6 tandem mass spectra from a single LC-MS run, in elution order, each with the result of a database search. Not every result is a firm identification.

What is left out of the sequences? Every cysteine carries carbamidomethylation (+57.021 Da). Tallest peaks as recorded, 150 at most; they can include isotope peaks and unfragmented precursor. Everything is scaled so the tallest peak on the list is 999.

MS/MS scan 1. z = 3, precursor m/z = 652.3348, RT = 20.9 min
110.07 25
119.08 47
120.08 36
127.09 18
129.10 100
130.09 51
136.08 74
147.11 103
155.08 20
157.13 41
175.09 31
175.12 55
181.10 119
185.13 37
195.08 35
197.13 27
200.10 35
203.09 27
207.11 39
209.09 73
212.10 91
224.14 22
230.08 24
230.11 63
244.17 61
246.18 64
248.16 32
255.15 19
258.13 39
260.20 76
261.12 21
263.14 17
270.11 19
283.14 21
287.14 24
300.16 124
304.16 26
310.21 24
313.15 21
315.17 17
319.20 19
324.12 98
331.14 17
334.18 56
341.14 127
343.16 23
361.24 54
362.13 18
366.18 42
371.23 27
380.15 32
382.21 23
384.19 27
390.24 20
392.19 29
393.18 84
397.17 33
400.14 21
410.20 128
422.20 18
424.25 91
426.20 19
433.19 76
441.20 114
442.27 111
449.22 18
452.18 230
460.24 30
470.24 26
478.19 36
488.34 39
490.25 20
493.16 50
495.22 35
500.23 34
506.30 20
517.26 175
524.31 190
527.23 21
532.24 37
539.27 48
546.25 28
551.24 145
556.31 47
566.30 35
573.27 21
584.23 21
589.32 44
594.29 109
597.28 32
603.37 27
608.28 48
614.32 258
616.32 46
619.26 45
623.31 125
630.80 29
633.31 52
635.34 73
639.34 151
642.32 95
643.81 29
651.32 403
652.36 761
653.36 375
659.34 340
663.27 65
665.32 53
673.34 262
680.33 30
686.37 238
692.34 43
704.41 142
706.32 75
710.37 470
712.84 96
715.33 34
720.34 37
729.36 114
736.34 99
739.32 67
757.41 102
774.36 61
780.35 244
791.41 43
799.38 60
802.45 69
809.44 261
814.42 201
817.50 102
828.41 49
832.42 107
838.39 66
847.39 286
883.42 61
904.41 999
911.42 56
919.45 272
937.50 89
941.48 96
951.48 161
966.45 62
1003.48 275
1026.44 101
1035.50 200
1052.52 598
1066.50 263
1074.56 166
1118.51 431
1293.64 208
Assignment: no reliable match

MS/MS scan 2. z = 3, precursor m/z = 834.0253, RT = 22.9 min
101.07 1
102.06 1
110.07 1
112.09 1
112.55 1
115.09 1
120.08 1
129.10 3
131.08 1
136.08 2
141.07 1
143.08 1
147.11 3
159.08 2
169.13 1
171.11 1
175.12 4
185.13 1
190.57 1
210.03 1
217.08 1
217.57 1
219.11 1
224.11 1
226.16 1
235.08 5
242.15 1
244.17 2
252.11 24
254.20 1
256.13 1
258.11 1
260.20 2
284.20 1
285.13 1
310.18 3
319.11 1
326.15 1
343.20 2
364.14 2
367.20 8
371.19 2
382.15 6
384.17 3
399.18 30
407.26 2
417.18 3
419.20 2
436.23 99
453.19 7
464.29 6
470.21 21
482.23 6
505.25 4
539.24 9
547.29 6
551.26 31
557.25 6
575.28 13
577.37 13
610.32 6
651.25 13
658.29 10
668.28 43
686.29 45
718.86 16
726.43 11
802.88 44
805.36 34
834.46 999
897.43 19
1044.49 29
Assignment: no confident match

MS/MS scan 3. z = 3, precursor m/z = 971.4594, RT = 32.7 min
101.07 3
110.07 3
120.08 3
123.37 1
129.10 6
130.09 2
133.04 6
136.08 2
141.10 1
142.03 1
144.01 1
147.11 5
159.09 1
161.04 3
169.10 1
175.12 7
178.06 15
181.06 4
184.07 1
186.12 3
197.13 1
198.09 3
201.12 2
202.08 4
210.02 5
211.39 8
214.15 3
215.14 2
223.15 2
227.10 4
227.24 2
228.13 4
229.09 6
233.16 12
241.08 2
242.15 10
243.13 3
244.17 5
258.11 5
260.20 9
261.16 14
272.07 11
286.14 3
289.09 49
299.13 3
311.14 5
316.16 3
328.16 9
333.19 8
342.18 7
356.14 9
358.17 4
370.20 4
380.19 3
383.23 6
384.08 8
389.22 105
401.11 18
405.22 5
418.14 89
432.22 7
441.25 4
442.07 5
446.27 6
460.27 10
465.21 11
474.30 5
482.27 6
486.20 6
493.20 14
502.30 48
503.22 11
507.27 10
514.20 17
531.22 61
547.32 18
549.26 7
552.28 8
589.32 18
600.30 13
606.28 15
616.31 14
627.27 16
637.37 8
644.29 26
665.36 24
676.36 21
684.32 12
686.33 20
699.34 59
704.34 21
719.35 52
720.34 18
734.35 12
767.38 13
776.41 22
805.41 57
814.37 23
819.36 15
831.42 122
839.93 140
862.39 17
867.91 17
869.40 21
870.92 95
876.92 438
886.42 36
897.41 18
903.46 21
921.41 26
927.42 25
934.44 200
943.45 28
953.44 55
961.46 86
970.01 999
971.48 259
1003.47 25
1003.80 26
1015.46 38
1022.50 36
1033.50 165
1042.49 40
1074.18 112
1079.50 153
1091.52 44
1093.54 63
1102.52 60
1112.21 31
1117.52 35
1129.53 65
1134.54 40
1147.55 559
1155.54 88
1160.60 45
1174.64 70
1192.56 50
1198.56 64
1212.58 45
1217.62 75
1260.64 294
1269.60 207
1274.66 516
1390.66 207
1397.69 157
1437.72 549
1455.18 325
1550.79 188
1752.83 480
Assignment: not identified
Several fragments fit a peptide of similar m/z: FIQLYGGSGLAKDEAELK/2 at m/z 970.01, with 147.11 [y1+] | 260.20 [y2+] | 261.16 [b2+] | 389.22 [b3+] | 502.30 [b4+] | 589.32 [y5+] | 1274.66 [y13+] | 1437.72 [y14+] | 1550.79 [b15+]

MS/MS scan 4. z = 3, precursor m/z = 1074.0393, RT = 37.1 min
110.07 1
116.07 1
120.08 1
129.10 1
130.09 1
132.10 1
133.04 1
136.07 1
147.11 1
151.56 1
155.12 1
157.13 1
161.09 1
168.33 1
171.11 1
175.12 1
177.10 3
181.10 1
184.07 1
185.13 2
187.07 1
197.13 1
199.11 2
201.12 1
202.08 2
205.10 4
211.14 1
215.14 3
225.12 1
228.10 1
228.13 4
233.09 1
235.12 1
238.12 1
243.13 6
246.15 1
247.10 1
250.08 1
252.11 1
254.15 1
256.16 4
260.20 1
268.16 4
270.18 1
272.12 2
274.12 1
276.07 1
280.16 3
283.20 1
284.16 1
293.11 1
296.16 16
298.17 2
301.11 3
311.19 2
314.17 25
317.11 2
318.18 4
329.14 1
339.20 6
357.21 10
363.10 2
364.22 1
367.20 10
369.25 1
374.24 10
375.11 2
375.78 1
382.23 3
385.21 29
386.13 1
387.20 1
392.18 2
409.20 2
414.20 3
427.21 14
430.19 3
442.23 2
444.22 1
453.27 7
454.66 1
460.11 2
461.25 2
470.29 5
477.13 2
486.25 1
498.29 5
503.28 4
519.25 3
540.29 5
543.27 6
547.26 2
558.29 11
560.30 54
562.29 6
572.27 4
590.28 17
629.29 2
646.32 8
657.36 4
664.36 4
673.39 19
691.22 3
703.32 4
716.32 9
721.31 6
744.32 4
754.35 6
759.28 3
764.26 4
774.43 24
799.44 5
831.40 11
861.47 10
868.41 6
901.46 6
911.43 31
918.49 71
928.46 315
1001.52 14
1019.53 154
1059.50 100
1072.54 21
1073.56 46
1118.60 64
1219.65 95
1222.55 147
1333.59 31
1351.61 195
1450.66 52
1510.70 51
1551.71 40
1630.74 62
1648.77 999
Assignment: not identified

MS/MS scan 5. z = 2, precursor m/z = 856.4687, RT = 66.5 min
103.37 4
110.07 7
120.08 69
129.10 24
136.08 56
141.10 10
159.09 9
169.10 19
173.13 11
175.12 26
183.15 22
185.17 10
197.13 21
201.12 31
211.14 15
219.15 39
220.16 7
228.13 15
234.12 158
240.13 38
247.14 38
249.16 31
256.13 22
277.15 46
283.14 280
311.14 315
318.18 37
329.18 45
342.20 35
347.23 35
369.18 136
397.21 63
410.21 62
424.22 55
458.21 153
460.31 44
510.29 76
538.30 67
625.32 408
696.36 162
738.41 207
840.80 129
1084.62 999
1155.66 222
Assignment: FYFVAPADLLDILSK
Est. probability: 90%
Cleavages seen: 6 of 14
Ions assigned: 120.08 [imm F] | 129.10 [y1-H2O+] | 136.08 [imm Y] | 141.10 [internal-AP-CO] | 169.10 [internal-AP] | 173.13 [internal-LS-CO] | 201.12 [internal-LS] | 219.15 [internal-FV-CO] | 240.13 [internal-APA] | 247.14 [internal-FV] | 283.14 [a2+] | 311.14 [b2+] | 318.18 [internal-FVA] | 342.20 [internal-DLL] | 347.23 [y3+] | 397.21 [internal-PADL] | 410.21 [internal-YFV] | 458.21 [b3+] | 460.31 [y4+] | 510.29 [internal-PADLL] | 625.32 [internal-PADLLD] | 1084.62 [y10+] | 1155.66 [y11+]

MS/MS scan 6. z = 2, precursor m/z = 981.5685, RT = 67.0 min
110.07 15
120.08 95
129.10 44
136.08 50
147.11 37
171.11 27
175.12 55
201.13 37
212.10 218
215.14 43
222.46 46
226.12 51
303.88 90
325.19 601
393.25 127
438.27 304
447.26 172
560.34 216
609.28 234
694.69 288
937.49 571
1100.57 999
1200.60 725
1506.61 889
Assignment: LLPNLLVVYFTEIGATAK
Est. probability: 90%
Cleavages seen: 6 of 17
Ions assigned: 120.08 [imm F] | 129.10 [y1-H2O+] | 136.08 [imm Y] | 147.11 [y1+] | 171.11 [internal-IG] | 201.13 [y2-NH3+] | 212.10 [internal-PN] | 325.19 [internal-LPN] | 438.27 [b4+] | 447.26 [y5+] | 560.34 [y6+] | 937.49 [y9+] | 1100.57 [y10+]

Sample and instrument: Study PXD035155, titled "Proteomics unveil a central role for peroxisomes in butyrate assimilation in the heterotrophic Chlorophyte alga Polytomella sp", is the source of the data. Biological source: Polytomella sp. SAG 198.80. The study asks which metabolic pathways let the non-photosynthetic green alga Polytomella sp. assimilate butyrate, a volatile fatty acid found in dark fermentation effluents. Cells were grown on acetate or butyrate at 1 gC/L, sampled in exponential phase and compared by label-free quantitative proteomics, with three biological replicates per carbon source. Sample conditions: strain: SAG 198.80; material: cells; medium: HBP medium with butyrate (1 gC/L); time: exponential growth phase. Digestion protease: trypsin. Instrument: Q Exactive HF.